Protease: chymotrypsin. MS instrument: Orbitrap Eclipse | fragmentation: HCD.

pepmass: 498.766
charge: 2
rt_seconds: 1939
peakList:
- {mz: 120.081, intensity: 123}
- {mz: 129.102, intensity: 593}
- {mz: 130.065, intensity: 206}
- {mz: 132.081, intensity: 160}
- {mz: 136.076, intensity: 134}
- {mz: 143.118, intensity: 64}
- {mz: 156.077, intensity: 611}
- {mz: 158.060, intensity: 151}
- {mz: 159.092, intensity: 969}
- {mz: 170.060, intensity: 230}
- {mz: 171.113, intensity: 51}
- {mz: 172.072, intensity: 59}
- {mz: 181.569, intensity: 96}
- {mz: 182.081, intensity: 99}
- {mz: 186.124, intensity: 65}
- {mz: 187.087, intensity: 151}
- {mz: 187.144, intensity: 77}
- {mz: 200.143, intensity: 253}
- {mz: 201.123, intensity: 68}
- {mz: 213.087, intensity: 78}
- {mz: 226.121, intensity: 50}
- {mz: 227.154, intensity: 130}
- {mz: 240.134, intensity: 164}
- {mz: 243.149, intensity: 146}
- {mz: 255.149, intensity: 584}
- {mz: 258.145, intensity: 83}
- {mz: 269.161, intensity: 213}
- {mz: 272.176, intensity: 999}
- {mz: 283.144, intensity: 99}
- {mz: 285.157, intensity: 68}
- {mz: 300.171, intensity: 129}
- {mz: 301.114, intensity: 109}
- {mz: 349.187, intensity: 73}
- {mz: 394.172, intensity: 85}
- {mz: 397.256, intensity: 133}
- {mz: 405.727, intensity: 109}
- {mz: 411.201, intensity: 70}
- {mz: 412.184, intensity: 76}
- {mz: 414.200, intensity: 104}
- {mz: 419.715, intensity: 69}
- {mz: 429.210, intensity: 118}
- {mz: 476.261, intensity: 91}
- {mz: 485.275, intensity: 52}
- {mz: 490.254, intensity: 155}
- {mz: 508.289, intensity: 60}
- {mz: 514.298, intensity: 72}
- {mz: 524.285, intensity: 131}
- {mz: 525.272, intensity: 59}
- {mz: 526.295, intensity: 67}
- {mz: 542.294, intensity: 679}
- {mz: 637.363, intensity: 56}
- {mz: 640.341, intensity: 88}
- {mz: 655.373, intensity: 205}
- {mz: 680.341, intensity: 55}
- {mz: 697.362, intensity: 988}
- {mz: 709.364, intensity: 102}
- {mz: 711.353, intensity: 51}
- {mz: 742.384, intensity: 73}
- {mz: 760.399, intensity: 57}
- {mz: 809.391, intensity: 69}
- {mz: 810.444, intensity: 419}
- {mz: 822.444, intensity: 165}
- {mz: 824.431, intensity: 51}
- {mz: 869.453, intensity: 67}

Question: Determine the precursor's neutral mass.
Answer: Take the m/z, subtract 1.00728, multiply what remains by 2, and you get 995.517 Da.

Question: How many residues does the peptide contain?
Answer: Number of residues: 8.

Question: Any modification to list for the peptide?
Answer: No, none.

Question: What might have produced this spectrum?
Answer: WLGNEKIH 99%

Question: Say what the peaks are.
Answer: 143.118 -> internal LG-CO, 156.077 -> y1, 159.092 -> Imm-W, 171.113 -> internal LG, 172.072 -> internal GN, 240.134 -> internal EK-H2O, 258.145 -> internal EK, 269.161 -> y2, 272.176 -> a2, 285.157 -> internal LGN, 300.171 -> b2, 301.114 -> internal GNE, 349.187 -> y6++, 397.256 -> y3, 405.727 -> y7++, 414.200 -> internal LGNE, 429.210 -> internal GNEK, 485.275 -> internal NEKI, 490.254 -> precursor-NH3++, 508.289 -> y4-H2O, 526.295 -> y4, 640.341 -> y5, 680.341 -> y6-NH3, 697.362 -> y6, 711.353 -> b6-NH3, 810.444 -> y7, 824.431 -> b7-NH3

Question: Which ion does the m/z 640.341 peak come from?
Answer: The annotation at m/z 640.341 is y5, which stands for the last 5 residues (NEKIH), charge 1+.

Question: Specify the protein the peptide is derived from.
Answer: Fibrinogen gamma chain (FGG, P02679), residues 253 to 260.

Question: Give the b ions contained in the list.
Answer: b2.

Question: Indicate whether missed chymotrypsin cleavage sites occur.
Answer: Yes; the enzyme missed 2, after W1 and L2.